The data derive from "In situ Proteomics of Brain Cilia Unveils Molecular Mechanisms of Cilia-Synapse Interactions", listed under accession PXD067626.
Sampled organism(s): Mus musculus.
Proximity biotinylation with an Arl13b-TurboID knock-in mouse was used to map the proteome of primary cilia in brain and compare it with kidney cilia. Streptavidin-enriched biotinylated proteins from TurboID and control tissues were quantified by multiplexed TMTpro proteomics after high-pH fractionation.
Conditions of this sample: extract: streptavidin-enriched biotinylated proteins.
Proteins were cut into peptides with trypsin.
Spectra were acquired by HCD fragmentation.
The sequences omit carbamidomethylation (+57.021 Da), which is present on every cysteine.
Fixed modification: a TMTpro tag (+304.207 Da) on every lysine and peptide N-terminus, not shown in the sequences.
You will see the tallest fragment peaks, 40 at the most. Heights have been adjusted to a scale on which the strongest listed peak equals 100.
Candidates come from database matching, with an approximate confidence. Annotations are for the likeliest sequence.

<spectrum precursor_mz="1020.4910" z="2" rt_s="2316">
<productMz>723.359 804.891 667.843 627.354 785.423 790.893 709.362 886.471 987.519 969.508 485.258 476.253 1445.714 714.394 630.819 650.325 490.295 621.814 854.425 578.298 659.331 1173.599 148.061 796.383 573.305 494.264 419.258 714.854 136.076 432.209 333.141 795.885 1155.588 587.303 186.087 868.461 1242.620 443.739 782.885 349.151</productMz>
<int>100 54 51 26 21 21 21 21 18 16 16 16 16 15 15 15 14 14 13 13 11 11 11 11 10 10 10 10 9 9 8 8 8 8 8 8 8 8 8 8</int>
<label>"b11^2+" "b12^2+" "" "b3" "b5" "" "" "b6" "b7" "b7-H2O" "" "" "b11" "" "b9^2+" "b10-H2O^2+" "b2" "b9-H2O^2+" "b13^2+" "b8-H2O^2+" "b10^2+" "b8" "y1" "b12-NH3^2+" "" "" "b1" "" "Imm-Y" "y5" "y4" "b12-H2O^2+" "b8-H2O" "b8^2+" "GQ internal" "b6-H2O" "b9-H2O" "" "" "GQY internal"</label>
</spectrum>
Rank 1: NAHSATTWSGQYVGGAE - 0.99
Modified residues: only the fixed ones; Molecular formula: C82[13C]7H131N23[15N]2O30; Precursor error: +0.3 ppm; Share of listed intensity explained: 73%; Bond coverage: 13 of 16; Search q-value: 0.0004; From protein: Streptavidin (P22629); Protein positions: 109-125